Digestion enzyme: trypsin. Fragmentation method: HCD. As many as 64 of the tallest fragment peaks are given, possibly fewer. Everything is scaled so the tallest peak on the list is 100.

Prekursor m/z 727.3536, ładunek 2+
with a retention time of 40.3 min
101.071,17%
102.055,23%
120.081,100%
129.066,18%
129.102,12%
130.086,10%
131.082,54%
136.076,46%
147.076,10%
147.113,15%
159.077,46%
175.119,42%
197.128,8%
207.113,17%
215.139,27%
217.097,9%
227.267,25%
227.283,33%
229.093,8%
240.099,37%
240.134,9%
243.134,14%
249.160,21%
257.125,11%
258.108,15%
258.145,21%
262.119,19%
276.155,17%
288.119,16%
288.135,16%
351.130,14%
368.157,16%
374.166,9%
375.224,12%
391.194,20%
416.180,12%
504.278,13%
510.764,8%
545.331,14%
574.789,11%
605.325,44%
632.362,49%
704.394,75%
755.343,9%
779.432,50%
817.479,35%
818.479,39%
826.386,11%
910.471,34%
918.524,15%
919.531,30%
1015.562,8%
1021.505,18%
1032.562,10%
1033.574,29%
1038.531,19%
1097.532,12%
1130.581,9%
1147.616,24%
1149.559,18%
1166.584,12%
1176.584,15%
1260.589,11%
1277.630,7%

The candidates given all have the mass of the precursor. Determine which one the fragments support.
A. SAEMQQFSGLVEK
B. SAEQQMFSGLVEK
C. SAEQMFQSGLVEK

B, which is SAEQQMFSGLVEK. Per candidate, the matched b and y ions number 9 for A, 12 for B and 10 for C.

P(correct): 0.99
Peak identities: immonium Q at 101.071; immonium E at 102.055; immonium F at 120.081; y1-18 at 129.102; y1-17 at 130.086; a2 at 131.082; y1 at 147.113; b2 at 159.077; y2-18 at 258.145; y2 at 276.155; b3 at 288.119; y3 at 375.224; b4 at 416.180; y9-18^2 at 510.764; y5 at 545.331; y10-18^2 at 574.789; y6 at 632.362; y7 at 779.432; y8 at 910.471; y9-17 at 1021.505; y9 at 1038.531; y10-17 at 1149.559; y10 at 1166.584; y11-18 at 1277.630